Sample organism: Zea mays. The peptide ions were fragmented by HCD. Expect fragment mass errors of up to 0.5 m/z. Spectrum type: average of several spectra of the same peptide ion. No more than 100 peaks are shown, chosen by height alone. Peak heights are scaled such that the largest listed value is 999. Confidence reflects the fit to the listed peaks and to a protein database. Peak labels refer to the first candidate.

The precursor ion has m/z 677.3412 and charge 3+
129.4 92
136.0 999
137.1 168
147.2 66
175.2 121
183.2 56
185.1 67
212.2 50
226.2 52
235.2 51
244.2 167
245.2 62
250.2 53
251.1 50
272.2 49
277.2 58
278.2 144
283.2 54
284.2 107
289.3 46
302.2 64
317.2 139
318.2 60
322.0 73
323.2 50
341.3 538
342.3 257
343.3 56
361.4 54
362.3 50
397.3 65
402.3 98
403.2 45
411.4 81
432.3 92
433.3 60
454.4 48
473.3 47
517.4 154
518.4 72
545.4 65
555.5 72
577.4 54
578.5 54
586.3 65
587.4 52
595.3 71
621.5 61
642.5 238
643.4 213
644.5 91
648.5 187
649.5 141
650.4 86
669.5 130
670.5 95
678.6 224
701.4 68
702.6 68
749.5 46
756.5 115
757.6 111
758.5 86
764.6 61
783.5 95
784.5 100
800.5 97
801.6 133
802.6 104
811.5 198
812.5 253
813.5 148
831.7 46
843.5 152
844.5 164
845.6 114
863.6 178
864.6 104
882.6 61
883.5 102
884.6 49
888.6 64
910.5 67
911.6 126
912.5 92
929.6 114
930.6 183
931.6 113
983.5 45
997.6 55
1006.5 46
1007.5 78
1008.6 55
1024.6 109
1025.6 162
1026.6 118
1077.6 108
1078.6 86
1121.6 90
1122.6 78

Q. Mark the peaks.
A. imm(Y) = 136.0, y1 = 175.2, b2-H2O = 226.2, b2 = 244.2, b5²⁺ = 289.3, y3 = 317.2, b4-NH3 = 397.3, y4 = 432.3, y5 = 545.4, b5 = 577.4, y6 = 642.5, b6 = 648.5, y7 = 756.5, a7 = 783.5, b7 = 811.5, y8 = 843.5, a8 = 882.6, b8 = 910.5, y9 = 1006.5, b9-NH3 = 1007.5, b9-NH3 iso1 = 1008.6, b9 = 1024.6

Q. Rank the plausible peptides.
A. RSLGYAYVNYSNPLDAAR, confident, 99%

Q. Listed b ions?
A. b2, b5, b6, b7, b8 and b9.

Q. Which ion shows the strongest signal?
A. The peak at m/z 136.0 is the ion imm(Y), which here means the immonium ion of tyrosine.

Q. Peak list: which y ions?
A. y1, y3, y4, y5, y6, y7, y8 and y9.